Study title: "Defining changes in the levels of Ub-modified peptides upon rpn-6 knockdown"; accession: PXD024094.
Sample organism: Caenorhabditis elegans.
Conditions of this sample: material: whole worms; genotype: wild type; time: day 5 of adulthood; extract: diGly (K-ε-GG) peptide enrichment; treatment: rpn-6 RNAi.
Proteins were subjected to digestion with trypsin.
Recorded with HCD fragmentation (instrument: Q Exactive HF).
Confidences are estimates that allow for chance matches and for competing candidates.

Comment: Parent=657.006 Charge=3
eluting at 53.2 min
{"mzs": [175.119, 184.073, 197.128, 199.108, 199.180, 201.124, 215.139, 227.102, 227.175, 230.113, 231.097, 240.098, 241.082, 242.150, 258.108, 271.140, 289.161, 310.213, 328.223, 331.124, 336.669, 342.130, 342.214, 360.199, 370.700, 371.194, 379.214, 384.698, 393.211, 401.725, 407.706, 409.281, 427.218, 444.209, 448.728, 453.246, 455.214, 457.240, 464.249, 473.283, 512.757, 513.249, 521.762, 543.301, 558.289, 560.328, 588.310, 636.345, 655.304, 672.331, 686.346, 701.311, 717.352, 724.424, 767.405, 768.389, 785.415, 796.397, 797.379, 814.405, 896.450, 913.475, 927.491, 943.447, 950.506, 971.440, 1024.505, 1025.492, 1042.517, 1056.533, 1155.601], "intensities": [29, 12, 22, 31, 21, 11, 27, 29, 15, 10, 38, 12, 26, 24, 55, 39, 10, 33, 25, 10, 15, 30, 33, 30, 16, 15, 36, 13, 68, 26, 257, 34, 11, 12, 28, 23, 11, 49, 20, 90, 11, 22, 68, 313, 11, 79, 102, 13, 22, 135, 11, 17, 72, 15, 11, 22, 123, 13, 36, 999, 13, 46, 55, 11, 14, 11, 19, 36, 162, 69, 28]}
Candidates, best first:
1. VK[GG]SENLQEIPEDIANR: almost certain
PTMs: a diglycine remnant of ubiquitin on K2
Molecular formula: C82H137N25O31
Monoisotopic mass: 1967.9912 Da
Explained intensity: 77%
Cleavages seen: 13 of 15
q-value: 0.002
Residues whose order the peaks leave open: V1-K2, S3-E4
Fragment annotation:
* 814.405 = y7
* 407.706 = y7++
* 1042.517 = b8
* 672.331 = b5
* 785.415 = b6
* 588.310 = y5
* 473.283 = y4
* 717.352 = y6
* 1056.533 = y9
* 393.211 = b6++
* 521.762 = b8++
* 258.108 = internal-QE
* 927.491 = y8
* 457.240 = b7++
* 913.475 = b7
* 1025.492 = b8-NH3
* 797.379 = y7-NH3
* 342.214 = b2
* 199.108 = internal-PE-CO
* 342.130 = internal-PED
* 360.199 = y3
* 175.119 = y1
* 227.102 = internal-PE
* 1155.601 = b9
* 448.728 = b7-NH3++
* 242.150 = internal-LQ
* 655.304 = b5-NH3
* 513.249 = b8-NH3++
* 768.389 = b6-NH3
* 464.249 = y8++
* 1024.505 = b8-H2O
* 371.194 = internal-LQE
* 336.669 = b5++
* 896.450 = b7-NH3
* 796.397 = y7-H2O
* 384.698 = b6-NH3++
* 444.209 = internal-SENL
* 240.098 = internal-QE-H2O
* 767.405 = b6-H2O
* 455.214 = internal-IPED
* 512.757 = b8-H2O++
* 558.289 = b4
* 331.124 = internal-SEN
* 289.161 = y2
* 230.113 = internal-QE-CO